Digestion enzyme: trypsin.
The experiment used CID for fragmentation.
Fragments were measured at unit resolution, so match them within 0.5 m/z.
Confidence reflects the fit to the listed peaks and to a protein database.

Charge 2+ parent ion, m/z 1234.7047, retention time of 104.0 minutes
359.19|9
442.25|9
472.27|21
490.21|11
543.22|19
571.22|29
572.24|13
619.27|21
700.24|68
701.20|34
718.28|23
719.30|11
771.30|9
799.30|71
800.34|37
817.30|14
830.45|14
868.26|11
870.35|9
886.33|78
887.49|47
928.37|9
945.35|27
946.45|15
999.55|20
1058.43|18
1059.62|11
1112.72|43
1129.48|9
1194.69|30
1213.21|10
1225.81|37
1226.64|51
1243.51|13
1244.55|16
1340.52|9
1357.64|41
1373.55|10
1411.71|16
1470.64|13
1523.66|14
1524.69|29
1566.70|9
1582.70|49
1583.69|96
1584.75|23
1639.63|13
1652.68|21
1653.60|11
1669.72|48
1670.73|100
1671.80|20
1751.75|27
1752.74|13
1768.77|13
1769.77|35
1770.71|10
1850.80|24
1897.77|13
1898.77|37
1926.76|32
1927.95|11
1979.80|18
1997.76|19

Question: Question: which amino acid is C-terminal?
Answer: Lysine (K).

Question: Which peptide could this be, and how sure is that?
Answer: (+229.16)-ELVEVSPLENAIQVVENK(+229.16)
Reliability: 99%

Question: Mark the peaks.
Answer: b6 = 886.33 | b5 = 799.30 | b4 = 700.24 | y12 = 1582.70 | y13 = 1669.72 | b6+i = 887.49 | b5+i = 800.34 | precursor-H2O^2 = 1225.81 | b4+i = 701.20 | b3 = 571.22 | y6 = 945.35 | y14-NH3 = 1751.75 | y4 = 718.28 | b2 = 472.27 | y13-NH3 = 1652.68 | y3 = 619.27 | a3 = 543.22 | y7 = 1058.43 | y6+i = 946.45 | y5 = 817.30 | b12 = 1523.66 | y14 = 1768.77 | y14-NH3+i = 1752.74 | y9 = 1243.51 | b3+i = 572.24 | y15 = 1897.77 | b6-H2O = 868.26 | y2 = 490.21 | y13-NH3+i = 1653.60 | y7+i = 1059.62 | y4+i = 719.30 | y8 = 1129.48 | b1 = 359.19 | y6-NH3 = 928.37 | a5 = 771.30

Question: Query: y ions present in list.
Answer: y2, y3, y4, y5, y6, y7, y8, y9, y12, y13, y14 and y15.

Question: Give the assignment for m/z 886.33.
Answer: The peak at m/z 886.33 is assigned to b6, which represents the first 6 residues (ELVEVS), charge 1+.

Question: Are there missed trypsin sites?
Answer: It has none.

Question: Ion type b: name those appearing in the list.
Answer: b1, b2, b3, b4, b5, b6 and b12.